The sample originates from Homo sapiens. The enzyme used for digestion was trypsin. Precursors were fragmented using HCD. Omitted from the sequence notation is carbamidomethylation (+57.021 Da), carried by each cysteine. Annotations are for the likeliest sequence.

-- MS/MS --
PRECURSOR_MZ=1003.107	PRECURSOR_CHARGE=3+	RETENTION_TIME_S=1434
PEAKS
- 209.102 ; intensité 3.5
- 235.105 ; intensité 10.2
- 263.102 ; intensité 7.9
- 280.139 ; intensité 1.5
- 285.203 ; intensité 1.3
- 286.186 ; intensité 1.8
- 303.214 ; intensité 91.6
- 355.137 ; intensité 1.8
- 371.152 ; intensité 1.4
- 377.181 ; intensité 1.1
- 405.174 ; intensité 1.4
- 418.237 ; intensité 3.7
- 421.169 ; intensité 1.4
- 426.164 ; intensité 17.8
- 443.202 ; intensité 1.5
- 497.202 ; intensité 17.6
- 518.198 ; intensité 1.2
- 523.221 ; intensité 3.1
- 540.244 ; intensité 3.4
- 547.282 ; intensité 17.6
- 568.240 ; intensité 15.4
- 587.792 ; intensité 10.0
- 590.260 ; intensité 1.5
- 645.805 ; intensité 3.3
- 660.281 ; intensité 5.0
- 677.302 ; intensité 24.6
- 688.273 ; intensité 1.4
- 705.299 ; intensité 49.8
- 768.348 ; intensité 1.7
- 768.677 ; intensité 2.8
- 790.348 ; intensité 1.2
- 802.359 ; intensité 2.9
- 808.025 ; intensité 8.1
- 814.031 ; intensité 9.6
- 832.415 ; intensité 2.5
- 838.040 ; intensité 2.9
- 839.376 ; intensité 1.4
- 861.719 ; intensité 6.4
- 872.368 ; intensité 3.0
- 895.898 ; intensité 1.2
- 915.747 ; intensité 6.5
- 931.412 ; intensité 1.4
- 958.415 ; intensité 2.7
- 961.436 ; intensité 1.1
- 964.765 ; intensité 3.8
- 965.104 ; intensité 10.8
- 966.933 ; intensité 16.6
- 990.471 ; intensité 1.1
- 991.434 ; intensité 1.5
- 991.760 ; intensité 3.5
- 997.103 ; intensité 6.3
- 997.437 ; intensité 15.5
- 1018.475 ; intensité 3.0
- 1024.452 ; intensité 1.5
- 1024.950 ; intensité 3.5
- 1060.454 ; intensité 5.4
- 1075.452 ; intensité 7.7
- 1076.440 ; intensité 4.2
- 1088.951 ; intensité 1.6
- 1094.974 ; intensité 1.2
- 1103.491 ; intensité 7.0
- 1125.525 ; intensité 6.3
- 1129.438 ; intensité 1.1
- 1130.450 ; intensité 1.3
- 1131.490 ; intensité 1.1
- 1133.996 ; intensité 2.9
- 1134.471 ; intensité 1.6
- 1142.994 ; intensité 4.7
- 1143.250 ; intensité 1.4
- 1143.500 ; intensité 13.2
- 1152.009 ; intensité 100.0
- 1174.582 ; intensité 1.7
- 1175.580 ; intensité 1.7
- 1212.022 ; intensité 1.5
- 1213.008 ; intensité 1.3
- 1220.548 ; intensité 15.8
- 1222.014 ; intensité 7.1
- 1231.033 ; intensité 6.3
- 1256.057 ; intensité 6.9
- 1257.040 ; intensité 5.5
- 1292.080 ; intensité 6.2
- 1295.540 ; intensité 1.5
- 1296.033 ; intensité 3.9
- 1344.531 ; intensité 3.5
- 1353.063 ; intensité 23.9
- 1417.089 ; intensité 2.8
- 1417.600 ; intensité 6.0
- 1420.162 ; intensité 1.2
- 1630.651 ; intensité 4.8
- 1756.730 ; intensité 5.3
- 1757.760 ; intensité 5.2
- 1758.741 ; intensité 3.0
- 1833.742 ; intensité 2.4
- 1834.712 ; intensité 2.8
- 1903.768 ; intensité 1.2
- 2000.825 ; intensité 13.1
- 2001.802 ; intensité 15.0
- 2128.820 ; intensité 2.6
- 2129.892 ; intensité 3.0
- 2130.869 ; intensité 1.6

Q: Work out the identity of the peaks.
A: 303.214 = y2 +KR | 418.237 = y3 +D | 547.282 = y4 +E | 832.415 = y7 +VAD | 1018.475 = y9 +GE | 1174.582 = y10 +R | 587.792 = y10++ | 895.898 = y16++ | 931.412 = y17++ +A | 966.933 = y18++ +A | 1024.452 = y19++ +D | 1103.491 = y21++ +SA | 1152.009 = y22++ +P | 1220.548 = y23++ +H | 1256.057 = y24++ +A | 915.747 = y26+++ +YA | 964.765 = y27+++ +F | 263.102 = b2 +DF | 426.164 = b3 +Y | 497.202 = b4 +A | 568.240 = b5 +A | 705.299 = b6 +H | 802.359 = b7 +P | 1075.452 = b10 +SAD | 1833.742 = b18 | 1231.033 = b24++ | 1295.540 = b25++ +E | 1353.063 = b26++ +D | 1417.089 = b27++ +K | 285.203 = y2-H2O | 286.186 = y2-NH3 | 958.415 = y18-NH3++ | 1094.974 = y21-NH3++ | 1142.994 = y22-H2O++ | 1143.500 = y22-NH3++ | 1212.022 = y23-NH3++ | 1222.014 = b24-H2O++ | 1344.531 = b26-NH3++ | 235.105 = a2 | 540.244 = a5 | 677.302 = a6 | 997.103 = parent-H2O+++ | 997.437 = parent-NH3+++ | 209.102 = internal AH | 280.139 = internal AAH | 443.202 = internal YAAH | 965.104 = y27+++ isotope | 1024.950 = y19++ isotope | 1175.580 = y10 isotope | 1296.033 = b25++ isotope | 1417.600 = b27++ isotope

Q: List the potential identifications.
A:
- DFYAAHPSADAANGSNEDRGEVADEDKR	secure